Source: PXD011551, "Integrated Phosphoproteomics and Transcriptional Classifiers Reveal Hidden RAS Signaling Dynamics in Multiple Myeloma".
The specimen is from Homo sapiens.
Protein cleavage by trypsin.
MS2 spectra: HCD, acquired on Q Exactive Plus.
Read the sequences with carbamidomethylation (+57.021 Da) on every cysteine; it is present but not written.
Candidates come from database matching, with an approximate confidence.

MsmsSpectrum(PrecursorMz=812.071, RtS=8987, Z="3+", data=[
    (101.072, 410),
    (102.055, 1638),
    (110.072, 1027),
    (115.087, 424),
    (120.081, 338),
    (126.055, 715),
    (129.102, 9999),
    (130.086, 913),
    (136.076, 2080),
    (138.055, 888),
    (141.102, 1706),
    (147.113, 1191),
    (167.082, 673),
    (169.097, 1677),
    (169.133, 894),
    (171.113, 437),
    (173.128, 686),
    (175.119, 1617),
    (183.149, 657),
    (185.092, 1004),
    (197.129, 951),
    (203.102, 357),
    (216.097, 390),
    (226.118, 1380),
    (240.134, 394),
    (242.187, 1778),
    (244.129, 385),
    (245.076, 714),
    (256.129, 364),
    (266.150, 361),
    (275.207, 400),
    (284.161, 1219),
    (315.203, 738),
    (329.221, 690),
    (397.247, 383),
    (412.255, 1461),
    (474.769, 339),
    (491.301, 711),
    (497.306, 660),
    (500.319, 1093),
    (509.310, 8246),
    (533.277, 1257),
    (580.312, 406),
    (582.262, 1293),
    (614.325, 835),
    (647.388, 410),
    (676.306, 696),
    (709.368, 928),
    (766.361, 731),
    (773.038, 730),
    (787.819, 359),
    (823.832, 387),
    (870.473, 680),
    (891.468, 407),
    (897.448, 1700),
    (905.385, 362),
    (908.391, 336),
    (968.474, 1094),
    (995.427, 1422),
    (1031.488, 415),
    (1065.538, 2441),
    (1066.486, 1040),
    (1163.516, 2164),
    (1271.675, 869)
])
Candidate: LKSPVLSNTTTEPASTMS(ph)PPPAK (0.99)
Molecular formula: C102H173N26O38PS; Intensity explained: 68%; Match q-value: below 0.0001; Protein: Ubiquitin carboxyl-terminal hydrolase 36 (USP36, Q9P275); Taxon: Homo sapiens; Neutral mass: 2433.191 Da
Peaks accounted for: 102.055 imm E, 129.102 y1-18, 130.086 y1-17, 141.102 int. PA-28, 147.113 y1, 167.082 int. SP-18, 169.097 int. PA, 169.133 int. PV-28, 185.092 int. SP, 197.129 int. PV, 203.102 int. TT, 216.097 int. NT, 242.187 b2, 256.129 int. PAS, 266.150 int. PPA, 284.161 int. SPV, 315.203 y3, 329.221 b3, 397.247 int. SPVL, 412.255 y4, 509.310 y5, 533.277 y11-98(2+), 582.262 y11(2+), 676.306 y6, 709.368 y7-98, 897.448 y9-98, 908.391 y8, 995.427 y9, 1065.538 y11-98, 1163.516 y11, 1271.675 b12